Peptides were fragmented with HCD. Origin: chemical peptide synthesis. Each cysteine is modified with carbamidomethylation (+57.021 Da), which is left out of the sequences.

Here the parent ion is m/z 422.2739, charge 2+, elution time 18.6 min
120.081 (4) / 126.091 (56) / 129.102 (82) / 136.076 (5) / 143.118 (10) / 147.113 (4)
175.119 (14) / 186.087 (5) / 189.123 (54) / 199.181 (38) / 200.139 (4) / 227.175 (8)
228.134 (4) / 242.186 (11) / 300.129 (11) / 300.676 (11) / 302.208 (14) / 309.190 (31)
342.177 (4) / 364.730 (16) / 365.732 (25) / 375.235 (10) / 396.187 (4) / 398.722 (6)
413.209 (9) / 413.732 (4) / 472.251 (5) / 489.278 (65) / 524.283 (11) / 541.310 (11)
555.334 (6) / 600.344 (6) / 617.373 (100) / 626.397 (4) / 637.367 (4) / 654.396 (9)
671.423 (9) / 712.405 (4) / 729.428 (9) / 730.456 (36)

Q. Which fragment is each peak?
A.
- y_1 +R, 175.119
- y_3 +LS, 375.235
- y_4 +N, 489.278
- y_5 +K, 617.373
- y_5++, 309.190
- y_6 +L, 730.456
- y_6++, 365.732
- b_2 +IL, 227.175
- y_4-NH3, 472.251
- y_5-NH3, 600.344
- y_5-NH3++, 300.676
- a_2, 199.181
- internal NL-CO, 200.139
- internal NL, 228.134
- internal LK, 242.186

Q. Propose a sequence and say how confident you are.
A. ILKNLSR (0.99)